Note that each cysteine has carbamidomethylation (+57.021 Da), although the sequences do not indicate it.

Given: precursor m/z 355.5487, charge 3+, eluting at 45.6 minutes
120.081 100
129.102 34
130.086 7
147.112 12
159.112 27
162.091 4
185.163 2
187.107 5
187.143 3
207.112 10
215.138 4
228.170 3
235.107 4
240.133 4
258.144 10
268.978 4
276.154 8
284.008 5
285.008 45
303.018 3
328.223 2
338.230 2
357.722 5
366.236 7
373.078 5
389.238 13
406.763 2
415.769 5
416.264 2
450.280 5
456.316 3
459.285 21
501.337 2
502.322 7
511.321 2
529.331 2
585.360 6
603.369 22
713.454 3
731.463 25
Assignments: [(147.11, "y1"), (276.15, "y2"), (389.24, "y3"), (502.32, "y4"), (603.37, "y5"), (731.46, "y6"), (366.24, "y6^2"), (415.77, "y7^2"), (459.29, "y8^2"), (235.11, "b2"), (129.10, "y1-H2O"), (130.09, "y1-NH3"), (258.14, "y2-H2O"), (585.36, "y5-H2O"), (713.45, "y6-H2O"), (357.72, "y6-NH3^2"), (406.76, "y7-H2O^2"), (450.28, "y8-H2O^2"), (207.11, "a2"), (159.11, "SV-CO internal"), (187.11, "SV internal"), (187.14, "TL-CO internal"), (215.14, "TL internal"), (228.17, "VK internal"), (328.22, "TLL internal"), (456.32, "KTLL internal"), (120.08, "immonium F")]
Likeliest peptide: FSVKTLLEK (confidence 99%)
Modifications: none | Calculated mass: 1063.6277 Da | Precursor mass error: -3.3 ppm | Matched intensity: 81% | Protein's organism: Homo sapiens

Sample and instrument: Sample from Homo sapiens. The peptides come from proteins digested with trypsin. Peptide fragmentation: HCD.